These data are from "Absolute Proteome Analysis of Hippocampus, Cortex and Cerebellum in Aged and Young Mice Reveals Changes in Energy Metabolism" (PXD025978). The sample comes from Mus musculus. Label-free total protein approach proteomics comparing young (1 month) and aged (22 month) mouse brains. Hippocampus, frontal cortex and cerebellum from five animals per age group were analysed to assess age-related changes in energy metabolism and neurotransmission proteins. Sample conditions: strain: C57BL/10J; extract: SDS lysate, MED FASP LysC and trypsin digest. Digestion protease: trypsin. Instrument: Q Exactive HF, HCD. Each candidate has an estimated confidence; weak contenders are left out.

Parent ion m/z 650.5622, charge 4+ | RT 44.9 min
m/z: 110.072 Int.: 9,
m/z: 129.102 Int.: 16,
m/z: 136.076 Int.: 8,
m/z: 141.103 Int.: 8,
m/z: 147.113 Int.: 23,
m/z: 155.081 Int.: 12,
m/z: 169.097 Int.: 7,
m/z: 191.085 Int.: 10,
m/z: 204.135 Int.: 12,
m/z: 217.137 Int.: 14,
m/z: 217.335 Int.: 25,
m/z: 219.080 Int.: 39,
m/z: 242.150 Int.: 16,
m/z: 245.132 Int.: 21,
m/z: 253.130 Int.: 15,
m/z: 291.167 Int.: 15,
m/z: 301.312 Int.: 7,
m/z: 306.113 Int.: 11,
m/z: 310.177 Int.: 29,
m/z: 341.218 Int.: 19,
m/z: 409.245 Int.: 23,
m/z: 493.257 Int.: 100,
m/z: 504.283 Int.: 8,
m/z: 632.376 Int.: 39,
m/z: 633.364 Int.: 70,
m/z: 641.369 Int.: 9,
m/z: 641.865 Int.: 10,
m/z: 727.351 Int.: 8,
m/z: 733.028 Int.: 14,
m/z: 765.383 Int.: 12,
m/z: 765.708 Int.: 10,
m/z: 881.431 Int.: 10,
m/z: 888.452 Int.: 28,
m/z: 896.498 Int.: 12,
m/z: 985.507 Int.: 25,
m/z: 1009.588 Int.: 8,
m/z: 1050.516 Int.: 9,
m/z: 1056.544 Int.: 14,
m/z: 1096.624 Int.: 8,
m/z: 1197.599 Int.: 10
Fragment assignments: 147.11: y1 +K | 1197.60: y10 | 881.43: y16++ | 1050.52: y20++ | 733.03: y21+++ +P | 765.38: y22+++ +P | 219.08: b2 +M(+15.99)A | 306.11: b3 +S | 129.10: y1-H2O | 155.08: b2-CH4SO | 191.09: a2 | 110.07: imm H
Best match: M(+15.99)ASPPPSGPPSAAHTPFHQSPVEEK (90%)
Modified residues: oxidation on M1
Precursor mass error: +0.9 ppm
Intensity explained: 23%
Cleavages seen: 7 of 24
Species: Mus musculus
Stretches of unproven order: M1-A2, P6-P9, P10-T15, P16-E24